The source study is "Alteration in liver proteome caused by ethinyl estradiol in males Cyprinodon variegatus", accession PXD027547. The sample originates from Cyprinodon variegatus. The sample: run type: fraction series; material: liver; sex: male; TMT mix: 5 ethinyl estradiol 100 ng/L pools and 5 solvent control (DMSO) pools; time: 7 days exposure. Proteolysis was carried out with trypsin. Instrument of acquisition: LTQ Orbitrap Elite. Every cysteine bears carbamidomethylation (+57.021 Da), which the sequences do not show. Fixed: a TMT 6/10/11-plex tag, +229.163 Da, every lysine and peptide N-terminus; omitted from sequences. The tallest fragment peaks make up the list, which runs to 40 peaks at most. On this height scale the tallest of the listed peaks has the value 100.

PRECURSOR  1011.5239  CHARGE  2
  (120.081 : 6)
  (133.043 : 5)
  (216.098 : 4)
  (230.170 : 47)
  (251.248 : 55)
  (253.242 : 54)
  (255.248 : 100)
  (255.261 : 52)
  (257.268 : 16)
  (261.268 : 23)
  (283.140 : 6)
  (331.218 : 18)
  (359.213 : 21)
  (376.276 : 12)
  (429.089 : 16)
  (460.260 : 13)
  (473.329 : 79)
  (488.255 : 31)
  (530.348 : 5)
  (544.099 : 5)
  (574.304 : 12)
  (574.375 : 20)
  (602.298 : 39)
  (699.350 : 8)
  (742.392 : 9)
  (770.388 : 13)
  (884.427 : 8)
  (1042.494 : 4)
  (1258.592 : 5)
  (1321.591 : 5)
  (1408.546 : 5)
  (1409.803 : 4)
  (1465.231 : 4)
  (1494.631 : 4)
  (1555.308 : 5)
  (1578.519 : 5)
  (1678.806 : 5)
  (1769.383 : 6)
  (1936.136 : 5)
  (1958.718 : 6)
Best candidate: EENPANTGFCVTPK
Probability: 0.99
Modifications: only the fixed ones
Calculated monoisotopic mass: 2021.0294 Da
Precursor error: +1.9 ppm
Share of listed intensity explained: 48%
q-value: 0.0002
Order not fixed by the main ion series: T7-G8, F9-V11
Marked peaks:
mz,ion
120.081,Imm-F
133.043,Imm-C(cam)
230.170,intact tag
283.140,internal NPA
331.218,a1
359.213,b1
376.276,y1
460.260,a2
473.329,y2
488.255,b2
574.304,a3
574.375,y3
602.298,b3
699.350,b4
742.392,a5
770.388,b5
884.427,b6
1042.494,b8